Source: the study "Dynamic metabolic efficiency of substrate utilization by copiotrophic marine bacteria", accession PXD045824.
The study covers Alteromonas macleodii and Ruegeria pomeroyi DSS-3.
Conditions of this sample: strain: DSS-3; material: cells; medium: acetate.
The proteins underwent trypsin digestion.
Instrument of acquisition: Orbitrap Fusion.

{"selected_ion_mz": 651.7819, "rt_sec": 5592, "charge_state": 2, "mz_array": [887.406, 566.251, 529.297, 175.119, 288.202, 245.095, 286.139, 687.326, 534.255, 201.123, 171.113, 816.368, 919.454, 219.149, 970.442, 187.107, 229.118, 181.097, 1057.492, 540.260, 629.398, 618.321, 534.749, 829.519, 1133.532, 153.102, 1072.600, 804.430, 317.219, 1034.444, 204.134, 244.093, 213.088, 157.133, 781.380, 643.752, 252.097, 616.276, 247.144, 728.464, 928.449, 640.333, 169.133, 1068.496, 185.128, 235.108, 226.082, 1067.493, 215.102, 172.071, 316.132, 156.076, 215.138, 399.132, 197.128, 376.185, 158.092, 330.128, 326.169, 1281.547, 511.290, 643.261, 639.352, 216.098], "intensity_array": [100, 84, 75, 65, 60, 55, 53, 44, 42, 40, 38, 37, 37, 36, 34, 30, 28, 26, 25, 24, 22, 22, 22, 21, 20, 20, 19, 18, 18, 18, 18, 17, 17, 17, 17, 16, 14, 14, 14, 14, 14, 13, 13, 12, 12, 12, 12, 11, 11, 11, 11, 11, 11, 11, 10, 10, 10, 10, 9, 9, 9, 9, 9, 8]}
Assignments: 175.119 = y1+ +R; 540.260 = y4+ +SMF; 687.326 = y5+ +F; 816.368 = y6+ +E; 887.406 = y7+ +A; 1034.444 = y8+ +M[+15.9949]; 566.251 = y9++ +P; 172.071 = b2+ +GN; 158.092 = y1-NH3+; 970.442 = y8-CH4SO+; 1067.493 = y9-CH4SO+; 534.255 = y9-CH4SO++; 252.097 = b3-NH3+; 399.132 = b4-NH3+; 316.132 = int(PM[+15.9949]A); 1068.496 = y9-CH4SO+ M+1
Rank 1: GNPM[+15.9949]AEFSMFR (prob. 0.99)
Mods: oxidation on M4 | Precursor error: -3.1 ppm | Explained intensity: 34% | Backbone bonds with an ion: 7 of 10 | From protein: Invasion associated family protein (SPO1933, Q5LS37) | Location: 111-121 | Neutral mass: 1301.549 Da | Residues the ladder does not order: G1-N2, S8-F10
Another precursor seems to contribute: FVEFYGTGLDR, 2+, precursor 652.32. Ions: 247.144 = b2+; 376.185 = b3+; 618.321 = y6+; 781.380 = y7+; 928.449 = y8+; 1057.492 = y9+